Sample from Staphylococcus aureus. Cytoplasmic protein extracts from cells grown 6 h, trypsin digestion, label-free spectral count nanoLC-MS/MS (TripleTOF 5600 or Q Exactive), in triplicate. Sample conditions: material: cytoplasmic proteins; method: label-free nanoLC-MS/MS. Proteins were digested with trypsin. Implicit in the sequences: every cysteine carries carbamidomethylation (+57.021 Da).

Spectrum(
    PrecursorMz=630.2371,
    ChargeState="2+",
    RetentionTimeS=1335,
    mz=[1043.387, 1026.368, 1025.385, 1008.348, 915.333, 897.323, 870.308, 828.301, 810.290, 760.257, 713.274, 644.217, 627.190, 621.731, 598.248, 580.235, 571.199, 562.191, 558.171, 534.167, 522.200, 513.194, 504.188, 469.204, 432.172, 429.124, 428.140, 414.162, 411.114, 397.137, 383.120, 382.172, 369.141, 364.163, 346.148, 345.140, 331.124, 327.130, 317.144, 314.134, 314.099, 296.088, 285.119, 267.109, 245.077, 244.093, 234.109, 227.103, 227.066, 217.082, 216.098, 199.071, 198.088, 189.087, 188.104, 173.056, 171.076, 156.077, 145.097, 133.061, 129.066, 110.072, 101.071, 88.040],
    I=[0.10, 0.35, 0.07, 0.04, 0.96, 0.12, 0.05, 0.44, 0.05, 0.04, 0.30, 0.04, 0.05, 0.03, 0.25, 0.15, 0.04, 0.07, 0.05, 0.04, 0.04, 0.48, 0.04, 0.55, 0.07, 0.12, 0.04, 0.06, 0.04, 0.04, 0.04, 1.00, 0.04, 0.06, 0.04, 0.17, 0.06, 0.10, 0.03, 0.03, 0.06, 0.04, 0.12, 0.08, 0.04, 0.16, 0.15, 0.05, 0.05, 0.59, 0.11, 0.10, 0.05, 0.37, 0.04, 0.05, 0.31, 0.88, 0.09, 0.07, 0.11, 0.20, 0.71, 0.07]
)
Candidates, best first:
#1 TDQSDDESPEH: near certain
Molecular formula: C48H70N14O26
Monoisotopic mass: 1258.4586 Da
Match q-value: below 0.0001
Protein: Flotillin-like protein FloA (floA, Q99TS3)
Position in protein: 319-329
Observed mass: 1258.460 Da
Labelled peaks: 88.040 = D immonium, 101.071 = Q immonium, 110.072 = H immonium, 156.077 = y1, 188.104 = internal QS-CO, 189.087 = a2, 198.088 = internal QS-H2O, 199.071 = b2-H2O, 216.098 = internal QS, 217.082 = b2, 227.066 = internal DE-H2O, 227.103 = internal PE, 244.093 = internal DQ, 245.077 = internal DE, 267.109 = y2-H2O, 285.119 = y2, 314.134 = internal ESP, 317.144 = a3, 327.130 = b3-H2O, 331.124 = internal DQS, 345.140 = b3, 364.163 = y3-H2O, 382.172 = y3, 414.162 = b4-H2O, 432.172 = b4, 469.204 = y4, 513.194 = y9-H2O++, 522.200 = y9++, 571.199 = y10-NH3++, 580.235 = y5-H2O, 598.248 = y5, 644.217 = b6-H2O, 713.274 = y6, 810.290 = y7-H2O, 828.301 = y7, 897.323 = y8-H2O, 915.333 = y8, 1025.385 = y9-H2O, 1026.368 = y9-NH3, 1043.387 = y9